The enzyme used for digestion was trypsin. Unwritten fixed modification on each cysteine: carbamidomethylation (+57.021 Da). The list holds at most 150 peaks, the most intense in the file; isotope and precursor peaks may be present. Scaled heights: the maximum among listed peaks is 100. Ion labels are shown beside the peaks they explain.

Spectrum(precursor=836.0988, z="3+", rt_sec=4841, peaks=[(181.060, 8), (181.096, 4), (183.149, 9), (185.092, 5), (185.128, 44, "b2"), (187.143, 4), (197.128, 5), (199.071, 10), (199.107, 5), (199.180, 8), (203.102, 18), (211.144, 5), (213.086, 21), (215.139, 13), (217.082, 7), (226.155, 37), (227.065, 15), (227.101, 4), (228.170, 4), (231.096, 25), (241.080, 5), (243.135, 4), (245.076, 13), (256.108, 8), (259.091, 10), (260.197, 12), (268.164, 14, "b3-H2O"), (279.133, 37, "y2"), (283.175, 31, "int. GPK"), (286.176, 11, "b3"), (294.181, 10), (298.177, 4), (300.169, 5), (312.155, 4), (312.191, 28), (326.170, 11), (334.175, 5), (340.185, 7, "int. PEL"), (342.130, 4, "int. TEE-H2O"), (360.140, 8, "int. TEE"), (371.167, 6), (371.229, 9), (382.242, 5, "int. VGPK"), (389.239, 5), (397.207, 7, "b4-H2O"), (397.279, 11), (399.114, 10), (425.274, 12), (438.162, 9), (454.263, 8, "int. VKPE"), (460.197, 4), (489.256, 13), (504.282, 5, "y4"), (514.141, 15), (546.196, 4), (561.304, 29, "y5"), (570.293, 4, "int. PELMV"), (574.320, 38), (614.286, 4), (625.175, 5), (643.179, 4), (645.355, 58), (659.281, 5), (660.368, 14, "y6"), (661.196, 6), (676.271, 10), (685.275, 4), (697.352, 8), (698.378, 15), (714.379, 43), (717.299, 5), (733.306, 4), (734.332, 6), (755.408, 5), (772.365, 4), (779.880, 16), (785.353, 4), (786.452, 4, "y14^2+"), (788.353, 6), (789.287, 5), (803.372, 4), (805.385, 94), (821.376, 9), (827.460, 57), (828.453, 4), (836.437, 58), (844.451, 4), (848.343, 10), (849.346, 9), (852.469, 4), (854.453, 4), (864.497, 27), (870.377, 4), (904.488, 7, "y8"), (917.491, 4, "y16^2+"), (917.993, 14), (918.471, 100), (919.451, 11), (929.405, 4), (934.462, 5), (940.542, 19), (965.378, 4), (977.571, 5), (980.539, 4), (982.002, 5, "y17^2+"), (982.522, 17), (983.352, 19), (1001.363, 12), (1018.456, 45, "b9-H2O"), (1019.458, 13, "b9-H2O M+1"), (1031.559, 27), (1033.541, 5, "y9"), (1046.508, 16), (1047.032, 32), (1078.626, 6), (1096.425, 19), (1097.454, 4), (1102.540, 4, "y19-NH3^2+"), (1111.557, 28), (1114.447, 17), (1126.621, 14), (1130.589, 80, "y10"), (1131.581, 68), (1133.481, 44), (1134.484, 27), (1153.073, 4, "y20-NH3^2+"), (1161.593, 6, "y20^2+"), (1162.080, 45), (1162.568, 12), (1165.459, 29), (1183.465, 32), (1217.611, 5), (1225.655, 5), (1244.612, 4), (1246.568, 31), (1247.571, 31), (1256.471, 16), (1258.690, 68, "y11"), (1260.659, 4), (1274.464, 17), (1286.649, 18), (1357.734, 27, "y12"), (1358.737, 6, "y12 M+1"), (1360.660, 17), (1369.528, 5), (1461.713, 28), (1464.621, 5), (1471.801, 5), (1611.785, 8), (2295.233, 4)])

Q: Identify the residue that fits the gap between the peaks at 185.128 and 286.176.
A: Gap: 101.048 | Match: threonine (T) | Residue mass: 101.048

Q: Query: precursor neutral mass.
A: 2505.275 Da [(m/z − 1.00728) × 3].

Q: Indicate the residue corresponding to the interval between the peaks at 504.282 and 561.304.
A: With a residue mass of 57.021, glycine (G) matches the gap of 57.022.

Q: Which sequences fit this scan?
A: ALTEEEFDTLVKPELMVGPKPY 99%

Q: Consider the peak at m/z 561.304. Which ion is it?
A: Peak at m/z 561.304, assigned y5: the last 5 residues (GPKPY), charge 1+.

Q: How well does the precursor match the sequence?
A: The mass error is +1.3 ppm, as the calculated m/z is 836.0977.

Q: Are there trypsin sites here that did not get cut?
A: Zero.

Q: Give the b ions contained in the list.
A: b2 and b3.